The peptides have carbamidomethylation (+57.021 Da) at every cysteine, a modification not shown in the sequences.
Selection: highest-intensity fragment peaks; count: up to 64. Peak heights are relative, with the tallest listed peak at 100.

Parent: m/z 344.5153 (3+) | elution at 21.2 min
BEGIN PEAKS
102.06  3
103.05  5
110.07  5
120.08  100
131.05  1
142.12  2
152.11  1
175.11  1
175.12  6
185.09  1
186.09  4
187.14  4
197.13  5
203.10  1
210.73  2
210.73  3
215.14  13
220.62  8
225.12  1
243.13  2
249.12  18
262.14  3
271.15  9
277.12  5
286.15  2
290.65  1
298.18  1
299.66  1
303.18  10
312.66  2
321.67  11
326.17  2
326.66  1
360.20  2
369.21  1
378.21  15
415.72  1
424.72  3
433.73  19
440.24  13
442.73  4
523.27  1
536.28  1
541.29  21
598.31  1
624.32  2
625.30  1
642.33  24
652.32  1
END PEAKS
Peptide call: FELTTHQR
Confidence: 99%
Modified residues: none
Calculated mass: 1030.5196 Da
Mass error: +4.3 ppm
Intensity explained: 90%
Protein match: Zinc finger protein 1 homolog (ZFP1, Q6P2D0)
Organism: Homo sapiens
Measured neutral mass: 1030.524 Da
Annotated peaks:
BEGIN PEAKS
102.06  3 (E immonium)
103.05  5 (n/a)
110.07  5 (H immonium)
120.08  100 (F immonium)
131.05  1 (n/a)
142.12  2 (n/a)
152.11  1 (n/a)
175.11  1 (internal TT-CO)
175.12  6 (y1)
185.09  1 (internal TT-H2O)
186.09  4 (n/a)
187.14  4 (internal LT-CO)
197.13  5 (internal LT-H2O)
203.10  1 (internal TT)
210.73  2 (n/a)
210.73  3 (n/a)
215.14  13 (internal LT)
220.62  8 (y3^2+)
225.12  1 (internal EL-H2O)
243.13  2 (internal EL)
249.12  18 (a2)
262.14  3 (y4-H2O^2+)
271.15  9 (y4^2+)
277.12  5 (b2)
286.15  2 (y2-NH3)
290.65  1 (n/a)
298.18  1 (n/a)
299.66  1 (n/a)
303.18  10 (y2)
312.66  2 (y5-H2O^2+)
321.67  11 (y5^2+)
326.17  2 (n/a)
326.66  1 (n/a)
360.20  2 (n/a)
369.21  1 (y6-H2O^2+)
378.21  15 (y6^2+)
415.72  1 (n/a)
424.72  3 (n/a)
433.73  19 (y7-H2O^2+)
440.24  13 (y3)
442.73  4 (y7^2+)
523.27  1 (y4-H2O)
536.28  1 (n/a)
541.29  21 (y4)
598.31  1 (n/a)
624.32  2 (y5-H2O)
625.30  1 (y5-NH3)
642.33  24 (y5)
652.32  1 (n/a)
END PEAKS

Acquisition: Species of origin: Homo sapiens. Sample conditions: strain: U2OS; material: cells; method: Q Exactive HF; fraction: F3. Digestion: trypsin. For these spectra the fragmentation method was HCD.